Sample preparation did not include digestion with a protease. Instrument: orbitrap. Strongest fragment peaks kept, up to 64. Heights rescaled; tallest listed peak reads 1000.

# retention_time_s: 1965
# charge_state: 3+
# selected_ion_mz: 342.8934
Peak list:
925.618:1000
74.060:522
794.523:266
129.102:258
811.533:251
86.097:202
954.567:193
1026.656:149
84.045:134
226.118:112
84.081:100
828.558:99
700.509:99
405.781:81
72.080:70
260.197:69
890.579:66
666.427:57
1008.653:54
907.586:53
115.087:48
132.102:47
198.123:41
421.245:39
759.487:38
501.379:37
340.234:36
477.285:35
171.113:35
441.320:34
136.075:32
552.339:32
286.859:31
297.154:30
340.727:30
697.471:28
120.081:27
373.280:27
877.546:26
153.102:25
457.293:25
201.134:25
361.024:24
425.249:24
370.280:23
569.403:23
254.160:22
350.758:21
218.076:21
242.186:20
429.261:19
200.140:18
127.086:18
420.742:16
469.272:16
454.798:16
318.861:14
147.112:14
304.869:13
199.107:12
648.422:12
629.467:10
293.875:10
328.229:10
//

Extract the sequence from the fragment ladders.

A precursor at m/z 342.8934 with charge 3+ means a neutral mass of 1025.658 Da.

Start at 19.018 (water plus a proton) and follow the y series from the C-terminus:
y1 132.102: +113.084 = L/I
y2 260.197: +128.095 = K
y3 373.280: +113.083 = L/I
y4 501.379: +128.099 = K
y5 629.467: +128.088 = K
y6 700.509: +71.042 = A
y7 828.558: +128.049 = Q
y8 925.618: +97.060 = P
Last y -> MH+ (whole peptide): 101.05 = T

Answer: the peptide is TPQAKKIKL, with calculated mass 1025.660 Da. These steps cannot tell L from I.

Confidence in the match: 0.99
Fragment assignments: a1 (74.060) | imm(Q-NH3) (84.045) | imm(K-NH3) (84.081) | imm(L/I) (86.097) | y1 (132.102) | a2 (171.113) | int PQ-CO (198.123) | b2 (199.107) | int AK (200.140) | int PQ (226.118) | y2-H2O (242.186) | y2 (260.197) | int PQA (297.154) | y6²⁺ (350.758) | int KKI (370.280) | y3 (373.280) | int PQAK (425.249) | int AKKI (441.320) | y8-NH3²⁺ (454.798) | y4 (501.379) | y5 (629.467) | int PQAKKI (666.427) | y6 (700.509) | y7-NH3 (811.533) | y7 (828.558) | b8-H2O (877.546) | y8 (925.618)